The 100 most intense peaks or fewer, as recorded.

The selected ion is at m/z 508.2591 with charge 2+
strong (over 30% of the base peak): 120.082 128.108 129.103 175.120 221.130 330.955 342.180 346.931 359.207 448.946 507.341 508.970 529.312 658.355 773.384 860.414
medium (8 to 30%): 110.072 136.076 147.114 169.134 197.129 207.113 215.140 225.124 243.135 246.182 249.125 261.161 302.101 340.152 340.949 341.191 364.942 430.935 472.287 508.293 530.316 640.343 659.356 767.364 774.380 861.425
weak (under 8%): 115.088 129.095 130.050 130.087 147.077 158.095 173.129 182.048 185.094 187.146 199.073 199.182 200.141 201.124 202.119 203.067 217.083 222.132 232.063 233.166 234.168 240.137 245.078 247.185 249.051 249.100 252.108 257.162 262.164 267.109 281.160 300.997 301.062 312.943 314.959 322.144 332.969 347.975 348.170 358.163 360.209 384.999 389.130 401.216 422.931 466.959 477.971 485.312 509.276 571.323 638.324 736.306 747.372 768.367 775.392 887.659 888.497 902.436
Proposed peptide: (ac)-LSDEGLPSR, secure
Mods: acetylation on the N-terminus | Elemental formula: C42H70N12O17 | Theoretical neutral mass: 1014.4982 Da | Precursor mass error: +5.4 ppm | Explained intensity: 46% | Cleavages seen: 7 of 8 | Observed mass: 1014.504 Da | Order taken from the database: P7-S8
Assigned peaks: a1 at 128.108, y1-NH3 at 158.095, y1 at 175.120, internal PS at 185.094, internal SD at 203.067, a2 at 215.140, internal DE-CO at 217.083, b2-H2O at 225.124, b2 at 243.135, internal DE at 245.078, internal DEG at 302.101, b3-H2O at 340.152, y3-NH3 at 342.180, b3 at 358.163, y3 at 359.207, y3 iso1 at 360.209, internal SDEG at 389.130, y4 at 472.287, y5 at 529.312, y5 iso1 at 530.316, y6-H2O at 640.343, y6 at 658.355, y6 iso1 at 659.356, y7 at 773.384, y8 at 860.414, y8 iso1 at 861.425

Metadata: The specimen is from Homo sapiens. Digestion was done with trypsin. Which fragmentation method? HCD.